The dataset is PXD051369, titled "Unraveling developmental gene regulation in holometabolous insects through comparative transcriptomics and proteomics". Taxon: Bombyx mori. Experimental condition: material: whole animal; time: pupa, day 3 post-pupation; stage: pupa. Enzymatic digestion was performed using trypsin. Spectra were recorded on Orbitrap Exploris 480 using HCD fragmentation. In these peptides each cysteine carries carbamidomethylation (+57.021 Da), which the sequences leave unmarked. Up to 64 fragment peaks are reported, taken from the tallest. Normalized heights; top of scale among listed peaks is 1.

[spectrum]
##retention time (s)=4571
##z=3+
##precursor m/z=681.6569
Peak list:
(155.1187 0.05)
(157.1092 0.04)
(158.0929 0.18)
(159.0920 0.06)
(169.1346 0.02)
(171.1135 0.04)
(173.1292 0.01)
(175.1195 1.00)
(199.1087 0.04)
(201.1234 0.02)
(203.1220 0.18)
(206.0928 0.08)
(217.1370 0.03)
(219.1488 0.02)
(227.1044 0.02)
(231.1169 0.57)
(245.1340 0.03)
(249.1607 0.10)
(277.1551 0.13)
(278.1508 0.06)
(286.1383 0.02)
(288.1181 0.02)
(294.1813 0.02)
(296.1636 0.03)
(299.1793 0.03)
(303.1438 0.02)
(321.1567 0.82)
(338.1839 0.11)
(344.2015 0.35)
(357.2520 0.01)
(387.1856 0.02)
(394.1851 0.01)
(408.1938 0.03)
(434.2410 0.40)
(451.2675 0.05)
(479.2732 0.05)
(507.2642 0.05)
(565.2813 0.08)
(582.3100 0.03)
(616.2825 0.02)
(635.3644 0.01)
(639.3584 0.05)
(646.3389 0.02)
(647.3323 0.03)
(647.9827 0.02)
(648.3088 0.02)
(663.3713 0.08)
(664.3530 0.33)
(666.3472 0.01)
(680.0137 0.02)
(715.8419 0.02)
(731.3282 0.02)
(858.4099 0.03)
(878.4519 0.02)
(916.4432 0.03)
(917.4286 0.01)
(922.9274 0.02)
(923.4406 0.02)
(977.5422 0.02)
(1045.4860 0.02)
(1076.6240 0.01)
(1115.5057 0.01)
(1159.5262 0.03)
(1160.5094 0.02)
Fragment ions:
- y1 +R, 175.1195
- y4 +YMF, 616.2825
- y5 +D, 731.3282
- y7 +GK, 916.4432
- y8 +E, 1045.4860
- y9 +N, 1159.5262
- y12 2+ +TGL, 715.8419
- y15 2+ +ADV, 858.4099
- y16 2+ +E, 922.9274
- b2 +TP, 199.1087
- y1-H2O, 157.1092
- y1-NH3, 158.0929
- b13-NH3 2+, 648.3088
- a2, 171.1135
Best candidate: TPEADVTGLNEGKDYMFR
Estimated confidence: confident
Runners-up: nothing close
PTMs: none; Precursor mass error: +3.6 ppm; Explained intensity: 26%; Bond coverage: 9 of 17; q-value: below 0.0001